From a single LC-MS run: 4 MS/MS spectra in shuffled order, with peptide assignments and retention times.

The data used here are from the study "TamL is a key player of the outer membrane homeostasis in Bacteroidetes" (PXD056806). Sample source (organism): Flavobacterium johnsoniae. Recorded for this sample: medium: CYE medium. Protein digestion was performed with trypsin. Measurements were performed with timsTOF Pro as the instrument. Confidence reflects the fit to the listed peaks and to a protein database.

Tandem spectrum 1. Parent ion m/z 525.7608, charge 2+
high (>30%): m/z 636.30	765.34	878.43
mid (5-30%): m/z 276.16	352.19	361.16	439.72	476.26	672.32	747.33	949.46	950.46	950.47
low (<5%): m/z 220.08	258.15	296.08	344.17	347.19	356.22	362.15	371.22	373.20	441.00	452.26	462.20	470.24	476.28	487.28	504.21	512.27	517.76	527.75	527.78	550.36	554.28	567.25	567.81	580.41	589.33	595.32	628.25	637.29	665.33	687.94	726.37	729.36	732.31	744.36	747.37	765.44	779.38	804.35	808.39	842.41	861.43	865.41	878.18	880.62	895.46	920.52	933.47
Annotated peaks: y2 = 276.16, y4 = 476.28, y5 = 636.30, y6 = 765.34, y7 = 878.43, y7 2+ = 439.72, y8 = 949.46, y2-H2O = 258.15, y3-H2O = 371.22, y6-H2O = 747.33, C[Carbamidomethyl]SL internal = 361.16, y8 isotope = 950.46
Putative peptide: TALEC[Carbamidomethyl]SLEK, 0.98
Recorded at 25.7 min

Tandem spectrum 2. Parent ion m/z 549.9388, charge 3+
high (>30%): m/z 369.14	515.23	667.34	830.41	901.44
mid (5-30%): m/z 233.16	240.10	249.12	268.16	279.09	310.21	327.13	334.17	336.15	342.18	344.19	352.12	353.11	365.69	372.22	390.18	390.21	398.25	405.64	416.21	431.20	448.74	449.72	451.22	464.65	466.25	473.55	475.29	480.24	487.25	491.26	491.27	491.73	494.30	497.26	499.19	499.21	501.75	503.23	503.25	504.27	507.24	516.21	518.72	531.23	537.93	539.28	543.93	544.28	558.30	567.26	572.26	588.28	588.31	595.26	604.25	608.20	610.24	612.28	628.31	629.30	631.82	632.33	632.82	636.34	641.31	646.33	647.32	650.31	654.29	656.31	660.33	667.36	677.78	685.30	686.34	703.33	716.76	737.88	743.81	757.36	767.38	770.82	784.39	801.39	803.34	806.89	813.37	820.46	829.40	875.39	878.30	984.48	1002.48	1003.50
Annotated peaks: y4 = 504.27, y5 = 667.34, y5 2+ = 334.17, y6 = 830.41, y7 = 901.44, y7 2+ = 451.22, y8 = 1002.48, y8 2+ = 501.75, y9 2+ = 558.30, y10 2+ = 631.82, b5 = 646.33, y3-NH3 = 372.22, y4-NH3 = 487.25, y5-NH3 = 650.31, y6-NH3 = 813.37, y8-H2O = 984.48, b2-NH3 = 240.10, b3-NH3 = 369.14, b4-H2O = 515.23, b4-NH3 = 516.21, b5-H2O = 628.31, b5-NH3 = 629.30, b7-NH3 = 801.39, prec-H2O 3+ = 543.93, TAY internal = 336.15, y10 2+ isotope = 632.33
Putative peptide: QQEFLTAYYDKNK, 0.99
Recorded at 44.0 min

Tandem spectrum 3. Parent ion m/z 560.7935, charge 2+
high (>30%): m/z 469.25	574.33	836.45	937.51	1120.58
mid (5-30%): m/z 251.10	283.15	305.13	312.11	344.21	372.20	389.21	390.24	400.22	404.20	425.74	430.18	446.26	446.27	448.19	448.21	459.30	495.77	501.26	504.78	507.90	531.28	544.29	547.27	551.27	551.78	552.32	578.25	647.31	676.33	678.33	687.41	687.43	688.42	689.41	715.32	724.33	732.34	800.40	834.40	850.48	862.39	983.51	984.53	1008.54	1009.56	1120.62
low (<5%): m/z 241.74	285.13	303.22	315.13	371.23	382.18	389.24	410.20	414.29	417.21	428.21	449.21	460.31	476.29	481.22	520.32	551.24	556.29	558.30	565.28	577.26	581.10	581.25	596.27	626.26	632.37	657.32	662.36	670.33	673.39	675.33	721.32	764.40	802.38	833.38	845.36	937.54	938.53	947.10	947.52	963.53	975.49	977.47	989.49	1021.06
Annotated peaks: y3 = 389.24, y4 = 446.26, y5 = 574.33, y6 = 673.39, y7 = 836.45, y8 = 983.51, b2 = 285.13, b3 = 448.19, b4 = 547.27, b5 = 675.33, b6 = 732.34, y3-H2O = 371.23, b3-H2O = 430.18, b5-H2O = 657.32, b6-NH3 = 715.32, prec-H2O 2+ = 551.78, prec = 1120.58, QGE internal = 315.13, QGEL internal = 428.21
Putative peptide: HFYVQGELK, 0.99
Recorded at 30.9 min

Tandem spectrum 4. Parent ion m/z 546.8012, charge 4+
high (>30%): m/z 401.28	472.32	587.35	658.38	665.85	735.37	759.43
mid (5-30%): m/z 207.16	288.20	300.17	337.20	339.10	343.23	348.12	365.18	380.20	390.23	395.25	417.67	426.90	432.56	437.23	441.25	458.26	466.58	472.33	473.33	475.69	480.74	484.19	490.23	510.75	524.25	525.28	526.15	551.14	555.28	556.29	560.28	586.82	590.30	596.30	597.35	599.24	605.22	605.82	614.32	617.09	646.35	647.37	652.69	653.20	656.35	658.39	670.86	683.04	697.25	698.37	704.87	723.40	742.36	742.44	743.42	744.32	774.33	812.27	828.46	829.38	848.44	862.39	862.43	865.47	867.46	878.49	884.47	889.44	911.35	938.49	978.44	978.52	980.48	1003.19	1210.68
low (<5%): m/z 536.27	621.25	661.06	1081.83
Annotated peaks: y2 = 288.20, y3 = 401.28, y4 = 472.32, y5 = 587.35, y6 = 658.39, y7 = 759.43, b3 = 343.23, b4 = 458.26, b6 = 735.37, b7 = 848.44, b10 2+ = 614.32, b5-NH3 = 555.28, b10-NH3 2+ = 605.82, b12-NH3 2+ = 704.87, HKN internal = 380.20
Putative peptide: TKLDNYLHKNPTTADALLR, 0.99
Recorded at 51.2 min